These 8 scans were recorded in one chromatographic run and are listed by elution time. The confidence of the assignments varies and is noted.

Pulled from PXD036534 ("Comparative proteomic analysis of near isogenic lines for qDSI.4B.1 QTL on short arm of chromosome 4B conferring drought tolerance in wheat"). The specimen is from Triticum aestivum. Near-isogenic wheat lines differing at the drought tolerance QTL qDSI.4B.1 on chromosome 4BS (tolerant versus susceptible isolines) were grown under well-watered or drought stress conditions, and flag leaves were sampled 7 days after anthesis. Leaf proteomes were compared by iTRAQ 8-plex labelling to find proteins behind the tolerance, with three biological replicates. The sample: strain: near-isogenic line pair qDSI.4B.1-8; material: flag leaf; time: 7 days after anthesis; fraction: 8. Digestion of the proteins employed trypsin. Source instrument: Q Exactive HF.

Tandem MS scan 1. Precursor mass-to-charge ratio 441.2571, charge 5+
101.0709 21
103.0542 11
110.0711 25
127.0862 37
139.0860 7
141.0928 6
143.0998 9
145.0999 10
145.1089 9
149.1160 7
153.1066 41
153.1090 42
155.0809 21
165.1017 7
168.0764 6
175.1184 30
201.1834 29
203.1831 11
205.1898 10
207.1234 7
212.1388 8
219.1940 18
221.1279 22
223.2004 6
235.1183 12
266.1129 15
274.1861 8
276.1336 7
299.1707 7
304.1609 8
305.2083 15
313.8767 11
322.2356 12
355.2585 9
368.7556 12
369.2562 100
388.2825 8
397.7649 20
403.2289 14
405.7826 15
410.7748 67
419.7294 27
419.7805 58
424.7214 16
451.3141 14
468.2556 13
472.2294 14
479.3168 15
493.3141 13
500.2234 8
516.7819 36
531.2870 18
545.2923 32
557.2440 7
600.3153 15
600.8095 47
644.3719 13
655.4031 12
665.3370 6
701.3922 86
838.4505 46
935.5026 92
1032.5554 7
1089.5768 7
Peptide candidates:
  [iTRAQ8plex]-K[iTRAQ8plex]TFQGPPHGIQVER (confidence 99%)
PTMs: an iTRAQ 8-plex tag on the N-terminus and an iTRAQ 8-plex tag on K1; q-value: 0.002
Fragment assignments:
101.0709 21 imm. Q
103.0542 11 ?
110.0711 25 imm. H
127.0862 37 internal-GP-CO
139.0860 7 ?
141.0928 6 ?
143.0998 9 ?
145.0999 10 ?
145.1089 9 ?
149.1160 7 ?
153.1066 41 ?
153.1090 42 ?
155.0809 21 internal-GP
165.1017 7 ?
168.0764 6 ?
175.1184 30 y_1
201.1834 29 ?
203.1831 11 ?
205.1898 10 ?
207.1234 7 internal-PH-CO
212.1388 8 ?
219.1940 18 ?
221.1279 22 ?
223.2004 6 ?
235.1183 12 internal-PH
266.1129 15 ?
274.1861 8 ?
276.1336 7 internal-FQ
299.1707 7 internal-GIQ
304.1609 8 y_2
305.2083 15 ?
313.8767 11 ?
322.2356 12 ?
355.2585 9 ?
368.7556 12 ?
369.2562 100 b_1(2+)
388.2825 8 ?
397.7649 20 ?
403.2289 14 y_3
405.7826 15 ?
410.7748 67 b_2-H2O(2+)
419.7294 27 y_7(2+)
419.7805 58 b_2(2+)
424.7214 16 ?
451.3141 14 ?
468.2556 13 y_8(2+)
472.2294 14 ?
479.3168 15 ?
493.3141 13 b_3(2+)
500.2234 8 ?
516.7819 36 y_9(2+)
531.2870 18 y_4
545.2923 32 y_10(2+)
557.2440 7 ?
600.3153 15 y_11-H2O(2+)
600.8095 47 y_11-NH3(2+)
644.3719 13 y_5
655.4031 12 ?
665.3370 6 ?
701.3922 86 y_6
838.4505 46 y_7
935.5026 92 y_8
1032.5554 7 y_9
1089.5768 7 y_10

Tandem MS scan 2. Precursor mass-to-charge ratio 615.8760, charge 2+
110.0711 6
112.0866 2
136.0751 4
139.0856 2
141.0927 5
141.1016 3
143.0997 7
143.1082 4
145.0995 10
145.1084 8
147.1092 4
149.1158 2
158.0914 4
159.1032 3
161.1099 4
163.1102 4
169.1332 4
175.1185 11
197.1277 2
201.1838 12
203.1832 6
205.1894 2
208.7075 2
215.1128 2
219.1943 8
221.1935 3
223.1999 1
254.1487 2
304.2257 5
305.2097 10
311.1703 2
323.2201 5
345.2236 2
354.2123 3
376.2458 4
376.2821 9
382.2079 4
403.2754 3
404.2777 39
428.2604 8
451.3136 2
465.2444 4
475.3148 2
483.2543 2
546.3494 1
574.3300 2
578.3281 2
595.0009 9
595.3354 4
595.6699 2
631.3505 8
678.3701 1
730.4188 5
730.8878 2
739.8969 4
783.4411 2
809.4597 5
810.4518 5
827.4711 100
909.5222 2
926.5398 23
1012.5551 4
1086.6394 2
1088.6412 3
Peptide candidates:
  [iTRAQ8plex]-VPVGGATLGR (confidence 99%)
PTMs: an iTRAQ 8-plex tag on the N-terminus; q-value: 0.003
Fragment assignments:
110.0711 6 ?
112.0866 2 imm. R-NH3
136.0751 4 ?
139.0856 2 ?
141.0927 5 ?
141.1016 3 ?
143.0997 7 ?
143.1082 4 ?
145.0995 10 ?
145.1084 8 ?
147.1092 4 ?
149.1158 2 ?
158.0914 4 y_1-NH3
159.1032 3 ?
161.1099 4 ?
163.1102 4 ?
169.1332 4 internal-PV-CO
175.1185 11 y_1
197.1277 2 internal-PV
201.1838 12 ?
203.1832 6 ?
205.1894 2 ?
208.7075 2 ?
215.1128 2 y_2-NH3
219.1943 8 ?
221.1935 3 ?
223.1999 1 ?
254.1487 2 internal-PVG
304.2257 5 ?
305.2097 10 cleaved tag
311.1703 2 internal-PVGG
323.2201 5 ?
345.2236 2 y_3
354.2123 3 ?
376.2458 4 ?
376.2821 9 a_1
382.2079 4 internal-PVGGA
403.2754 3 ?
404.2777 39 b_1
428.2604 8 y_4-H2O
451.3136 2 ?
465.2444 4 ?
475.3148 2 ?
483.2543 2 internal-PVGGAT
546.3494 1 ?
574.3300 2 y_6
578.3281 2 ?
595.0009 9 ?
595.3354 4 ?
595.6699 2 ?
631.3505 8 y_7
678.3701 1 ?
730.4188 5 y_8
730.8878 2 ?
739.8969 4 ?
783.4411 2 ?
809.4597 5 y_9-H2O
810.4518 5 y_9-NH3
827.4711 100 y_9
909.5222 2 ?
926.5398 23 ?
1012.5551 4 ?
1086.6394 2 ?
1088.6412 3 ?

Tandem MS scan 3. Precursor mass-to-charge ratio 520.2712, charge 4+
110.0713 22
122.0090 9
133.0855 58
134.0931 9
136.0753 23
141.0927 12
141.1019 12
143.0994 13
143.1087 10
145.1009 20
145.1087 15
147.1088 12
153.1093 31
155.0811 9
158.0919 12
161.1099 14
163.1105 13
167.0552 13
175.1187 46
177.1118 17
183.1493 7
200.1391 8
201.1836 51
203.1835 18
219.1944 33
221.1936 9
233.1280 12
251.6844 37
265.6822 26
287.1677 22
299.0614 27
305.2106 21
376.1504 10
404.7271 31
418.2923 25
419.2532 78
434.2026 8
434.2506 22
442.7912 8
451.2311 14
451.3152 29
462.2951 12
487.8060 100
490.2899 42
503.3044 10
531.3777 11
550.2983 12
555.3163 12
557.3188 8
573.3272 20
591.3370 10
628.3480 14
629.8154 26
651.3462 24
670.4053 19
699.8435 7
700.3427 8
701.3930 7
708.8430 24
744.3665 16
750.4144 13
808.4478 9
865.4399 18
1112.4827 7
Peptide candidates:
  [iTRAQ8plex]-NATAGTC[Methylthio]EEMIK[iTRAQ8plex]R (confidence 99%)
PTMs: an iTRAQ 8-plex tag on the N-terminus, methylthio (MMTS) blocking on C7 and an iTRAQ 8-plex tag on K12; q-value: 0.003
Fragment assignments:
110.0713 22 ?
122.0090 9 ?
133.0855 58 ?
134.0931 9 ?
136.0753 23 ?
141.0927 12 ?
141.1019 12 ?
143.0994 13 ?
143.1087 10 ?
145.1009 20 ?
145.1087 15 ?
147.1088 12 ?
153.1093 31 ?
155.0811 9 ?
158.0919 12 y_1-NH3
161.1099 14 ?
163.1105 13 ?
167.0552 13 ?
175.1187 46 y_1
177.1118 17 ?
183.1493 7 ?
200.1391 8 ?
201.1836 51 ?
203.1835 18 ?
219.1944 33 ?
221.1936 9 ?
233.1280 12 ?
251.6844 37 ?
265.6822 26 ?
287.1677 22 ?
299.0614 27 ?
305.2106 21 cleaved tag
376.1504 10 ?
404.7271 31 ?
418.2923 25 ?
419.2532 78 b_1
434.2026 8 ?
434.2506 22 ?
442.7912 8 ?
451.2311 14 ?
451.3152 29 ?
462.2951 12 a_2
487.8060 100 ?
490.2899 42 b_2
503.3044 10 ?
531.3777 11 ?
550.2983 12 ?
555.3163 12 y_6(2+)
557.3188 8 ?
573.3272 20 b_3-H2O
591.3370 10 b_3
628.3480 14 ?
629.8154 26 y_7(2+)
651.3462 24 ?
670.4053 19 ?
699.8435 7 y_9-H2O(2+)
700.3427 8 y_9-H2O(2+) 13C
701.3930 7 ?
708.8430 24 y_9(2+)
744.3665 16 y_10(2+)
750.4144 13 ?
808.4478 9 ?
865.4399 18 ?
1112.4827 7 ?

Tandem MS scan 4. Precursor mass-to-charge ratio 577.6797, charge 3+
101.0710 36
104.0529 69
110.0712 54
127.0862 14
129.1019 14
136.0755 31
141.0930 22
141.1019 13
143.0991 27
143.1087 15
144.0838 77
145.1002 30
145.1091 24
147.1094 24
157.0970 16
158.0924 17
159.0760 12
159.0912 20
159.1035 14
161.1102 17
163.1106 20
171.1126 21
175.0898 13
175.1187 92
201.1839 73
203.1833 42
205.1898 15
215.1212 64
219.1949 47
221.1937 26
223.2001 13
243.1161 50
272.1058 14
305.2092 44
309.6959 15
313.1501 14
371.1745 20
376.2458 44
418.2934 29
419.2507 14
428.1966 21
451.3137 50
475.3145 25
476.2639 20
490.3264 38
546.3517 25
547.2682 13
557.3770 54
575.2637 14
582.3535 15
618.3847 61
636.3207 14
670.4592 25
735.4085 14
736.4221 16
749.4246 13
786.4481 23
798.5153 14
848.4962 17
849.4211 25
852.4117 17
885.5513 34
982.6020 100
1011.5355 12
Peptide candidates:
  K[iTRAQ8plex]GQMPSQIGVLLR (confidence 95%)
PTMs: an iTRAQ 8-plex tag on K1; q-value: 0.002
Fragment assignments:
101.0710 36 imm. Q
104.0529 69 imm. M
110.0712 54 ?
127.0862 14 ?
129.1019 14 ?
136.0755 31 ?
141.0930 22 ?
141.1019 13 ?
143.0991 27 ?
143.1087 15 ?
144.0838 77 ?
145.1002 30 ?
145.1091 24 ?
147.1094 24 ?
157.0970 16 ?
158.0924 17 y_1-NH3
159.0760 12 ?
159.0912 20 ?
159.1035 14 ?
161.1102 17 ?
163.1106 20 ?
171.1126 21 ?
175.0898 13 ?
175.1187 92 y_1
201.1839 73 ?
203.1833 42 ?
205.1898 15 ?
215.1212 64 ?
219.1949 47 ?
221.1937 26 ?
223.2001 13 ?
243.1161 50 ?
272.1058 14 ?
305.2092 44 cleaved tag
309.6959 15 b_3(2+)
313.1501 14 internal-PSQ
371.1745 20 ?
376.2458 44 ?
418.2934 29 ?
419.2507 14 ?
428.1966 21 ?
451.3137 50 ?
475.3145 25 ?
476.2639 20 ?
490.3264 38 b_2
546.3517 25 ?
547.2682 13 ?
557.3770 54 y_5
575.2637 14 ?
582.3535 15 ?
618.3847 61 b_3
636.3207 14 ?
670.4592 25 y_6
735.4085 14 ?
736.4221 16 ?
749.4246 13 b_4
786.4481 23 ?
798.5153 14 y_7
848.4962 17 ?
849.4211 25 ?
852.4117 17 ?
885.5513 34 y_8
982.6020 100 y_9
1011.5355 12 ?

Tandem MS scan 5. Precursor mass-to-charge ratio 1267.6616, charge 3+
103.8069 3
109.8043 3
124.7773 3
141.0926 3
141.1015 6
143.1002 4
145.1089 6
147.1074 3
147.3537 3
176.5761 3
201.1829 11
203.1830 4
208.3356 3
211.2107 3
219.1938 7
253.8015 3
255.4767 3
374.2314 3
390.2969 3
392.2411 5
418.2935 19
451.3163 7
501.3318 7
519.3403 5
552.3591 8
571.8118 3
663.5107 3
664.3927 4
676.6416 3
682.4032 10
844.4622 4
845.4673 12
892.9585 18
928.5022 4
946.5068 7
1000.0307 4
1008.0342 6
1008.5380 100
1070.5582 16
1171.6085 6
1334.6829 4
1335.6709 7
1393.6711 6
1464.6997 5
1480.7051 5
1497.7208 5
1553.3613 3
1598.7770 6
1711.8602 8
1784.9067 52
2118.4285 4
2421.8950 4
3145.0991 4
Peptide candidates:
  [iTRAQ8plex]-LFNRWTFEDVQVSDISLNDYLAVTSMK[iTRAQ8plex] via the M+1 peak (confidence 35%)
Fragment assignments:
103.8069 3 ?
109.8043 3 ?
124.7773 3 ?
141.0926 3 ?
141.1015 6 ?
143.1002 4 ?
145.1089 6 ?
147.1074 3 ?
147.3537 3 ?
176.5761 3 ?
201.1829 11 ?
203.1830 4 ?
208.3356 3 ?
211.2107 3 ?
219.1938 7 ?
253.8015 3 ?
255.4767 3 ?
374.2314 3 ?
390.2969 3 a_1
392.2411 5 ?
418.2935 19 b_1
451.3163 7 y_1
501.3318 7 ?
519.3403 5 ?
552.3591 8 ?
571.8118 3 ?
663.5107 3 ?
664.3927 4 ?
676.6416 3 ?
682.4032 10 ?
844.4622 4 ?
845.4673 12 ?
892.9585 18 ?
928.5022 4 y_14-H2O(2+)
946.5068 7 ?
1000.0307 4 ?
1008.0342 6 ?
1008.5380 100 ?
1070.5582 16 ?
1171.6085 6 ?
1334.6829 4 ?
1335.6709 7 ?
1393.6711 6 ?
1464.6997 5 ?
1480.7051 5 ?
1497.7208 5 ?
1553.3613 3 ?
1598.7770 6 ?
1711.8602 8 ?
1784.9067 52 ?
2118.4285 4 ?
2421.8950 4 ?
3145.0991 4 ?

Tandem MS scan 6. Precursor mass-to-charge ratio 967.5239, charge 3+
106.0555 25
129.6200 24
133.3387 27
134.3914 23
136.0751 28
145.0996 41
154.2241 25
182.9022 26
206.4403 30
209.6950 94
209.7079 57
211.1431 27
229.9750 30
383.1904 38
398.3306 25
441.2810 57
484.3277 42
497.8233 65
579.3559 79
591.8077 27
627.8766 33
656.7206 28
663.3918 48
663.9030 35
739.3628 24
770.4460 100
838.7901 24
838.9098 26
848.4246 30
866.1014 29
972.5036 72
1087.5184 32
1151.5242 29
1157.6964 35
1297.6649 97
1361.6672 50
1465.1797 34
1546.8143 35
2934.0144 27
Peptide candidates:
  [iTRAQ8plex]-SK[iTRAQ8plex]GIYPAVDPLDSTSTM[Oxidation]LQPR (confidence 85%)
PTMs: an iTRAQ 8-plex tag on the N-terminus, an iTRAQ 8-plex tag on K2 and oxidation on M17; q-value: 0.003
Fragment assignments:
106.0555 25 ?
129.6200 24 ?
133.3387 27 ?
134.3914 23 ?
136.0751 28 imm. Y
145.0996 41 ?
154.2241 25 ?
182.9022 26 ?
206.4403 30 ?
209.6950 94 ?
209.7079 57 ?
211.1431 27 ?
229.9750 30 ?
383.1904 38 internal-PAVD
398.3306 25 ?
441.2810 57 b_3(2+)
484.3277 42 ?
497.8233 65 b_4(2+)
579.3559 79 b_5(2+)
591.8077 27 ?
627.8766 33 b_6(2+)
656.7206 28 ?
663.3918 48 b_7(2+)
663.9030 35 ?
739.3628 24 ?
770.4460 100 b_9(2+)
838.7901 24 ?
838.9098 26 ?
848.4246 30 y_7
866.1014 29 ?
972.5036 72 y_9-CH4SO
1087.5184 32 ?
1151.5242 29 y_10
1157.6964 35 b_5
1297.6649 97 y_12-CH4SO
1361.6672 50 y_12
1465.1797 34 ?
1546.8143 35 ?
2934.0144 27 ?

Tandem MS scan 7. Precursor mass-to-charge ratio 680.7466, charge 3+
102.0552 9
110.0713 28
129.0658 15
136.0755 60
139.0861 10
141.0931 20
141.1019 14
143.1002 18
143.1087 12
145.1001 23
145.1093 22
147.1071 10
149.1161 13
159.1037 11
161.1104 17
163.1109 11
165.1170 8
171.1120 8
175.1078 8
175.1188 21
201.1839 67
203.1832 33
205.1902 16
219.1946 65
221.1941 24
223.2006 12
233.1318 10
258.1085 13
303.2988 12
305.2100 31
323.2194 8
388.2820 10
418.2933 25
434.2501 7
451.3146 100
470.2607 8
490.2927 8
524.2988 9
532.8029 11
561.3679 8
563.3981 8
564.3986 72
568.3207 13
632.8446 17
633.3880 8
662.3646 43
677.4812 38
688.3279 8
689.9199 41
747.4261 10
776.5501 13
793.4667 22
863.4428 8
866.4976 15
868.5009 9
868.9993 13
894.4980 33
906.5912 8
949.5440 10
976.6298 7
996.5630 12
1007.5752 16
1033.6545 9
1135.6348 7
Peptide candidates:
  K[iTRAQ8plex]AEGGFLGAEVILK[iTRAQ8plex] (confidence 90%)
  [iTRAQ8plex]-KAEGGFLGAEVILK[iTRAQ8plex] (confidence 10%)
PTMs: an iTRAQ 8-plex tag on K1 and an iTRAQ 8-plex tag on K14; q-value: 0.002
Fragment assignments (top candidate):
102.0552 9 imm. E
110.0713 28 ?
129.0658 15 ?
136.0755 60 ?
139.0861 10 ?
141.0931 20 ?
141.1019 14 ?
143.1002 18 ?
143.1087 12 ?
145.1001 23 ?
145.1093 22 ?
147.1071 10 ?
149.1161 13 ?
159.1037 11 ?
161.1104 17 ?
163.1109 11 ?
165.1170 8 ?
171.1120 8 ?
175.1078 8 ?
175.1188 21 ?
201.1839 67 ?
203.1832 33 ?
205.1902 16 ?
219.1946 65 ?
221.1941 24 ?
223.2006 12 ?
233.1318 10 ?
258.1085 13 internal-AEG
303.2988 12 ?
305.2100 31 cleaved tag
323.2194 8 ?
388.2820 10 ?
418.2933 25 ?
434.2501 7 ?
451.3146 100 y_1
470.2607 8 ?
490.2927 8 ?
524.2988 9 ?
532.8029 11 b_8(2+)
561.3679 8 ?
563.3981 8 ?
564.3986 72 y_2
568.3207 13 b_9(2+)
632.8446 17 b_10(2+)
633.3880 8 b_3
662.3646 43 ?
677.4812 38 y_3
688.3279 8 ?
689.9199 41 ?
747.4261 10 b_5
776.5501 13 y_4
793.4667 22 ?
863.4428 8 ?
866.4976 15 a_6
868.5009 9 ?
868.9993 13 ?
894.4980 33 b_6
906.5912 8 ?
949.5440 10 ?
976.6298 7 y_6
996.5630 12 ?
1007.5752 16 b_7
1033.6545 9 y_7
1135.6348 7 b_9

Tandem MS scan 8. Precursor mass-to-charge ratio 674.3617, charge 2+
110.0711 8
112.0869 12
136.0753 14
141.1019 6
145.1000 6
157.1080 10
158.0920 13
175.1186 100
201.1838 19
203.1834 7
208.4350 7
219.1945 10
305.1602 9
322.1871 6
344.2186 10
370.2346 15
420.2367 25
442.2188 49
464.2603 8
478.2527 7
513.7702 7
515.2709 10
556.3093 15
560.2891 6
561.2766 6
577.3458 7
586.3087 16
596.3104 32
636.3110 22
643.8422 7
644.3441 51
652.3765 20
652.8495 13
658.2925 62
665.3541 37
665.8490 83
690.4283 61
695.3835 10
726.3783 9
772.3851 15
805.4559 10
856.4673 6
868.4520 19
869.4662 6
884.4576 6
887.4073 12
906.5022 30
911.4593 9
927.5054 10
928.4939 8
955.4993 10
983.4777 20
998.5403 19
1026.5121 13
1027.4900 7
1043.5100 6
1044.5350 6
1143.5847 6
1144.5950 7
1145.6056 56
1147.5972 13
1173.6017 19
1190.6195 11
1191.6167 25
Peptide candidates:
  [iTRAQ8plex]-DTDILAAFR + a sodium ion in place of a proton (+21.982 Da) (site open) (confidence 90%)
Fragment assignments:
110.0711 8 ?
112.0869 12 imm. R-NH3
136.0753 14 ?
141.1019 6 ?
145.1000 6 ?
157.1080 10 y_1-H2O
158.0920 13 y_1-NH3
175.1186 100 y_1
201.1838 19 ?
203.1834 7 ?
208.4350 7 ?
219.1945 10 ?
305.1602 9 y_2-NH3
322.1871 6 y_2
344.2186 10 ?
370.2346 15 ?
420.2367 25 ?
442.2188 49 b_1
464.2603 8 y_4
478.2527 7 ?
513.7702 7 ?
515.2709 10 a_2
556.3093 15 ?
560.2891 6 ?
561.2766 6 ?
577.3458 7 y_5
586.3087 16 ?
596.3104 32 ?
636.3110 22 ?
643.8422 7 ?
644.3441 51 ?
652.3765 20 ?
652.8495 13 ?
658.2925 62 b_3
665.3541 37 precursor-H2O(2+)
665.8490 83 precursor-NH3(2+)
690.4283 61 y_6
695.3835 10 ?
726.3783 9 ?
772.3851 15 ?
805.4559 10 y_7
856.4673 6 a_5
868.4520 19 ?
869.4662 6 ?
884.4576 6 b_5
887.4073 12 ?
906.5022 30 y_8
911.4593 9 ?
927.5054 10 a_6
928.4939 8 ?
955.4993 10 b_6
983.4777 20 ?
998.5403 19 ?
1026.5121 13 ?
1027.4900 7 ?
1043.5100 6 ?
1044.5350 6 ?
1143.5847 6 ?
1144.5950 7 ?
1145.6056 56 a_8
1147.5972 13 ?
1173.6017 19 b_8
1190.6195 11 ?
1191.6167 25 ?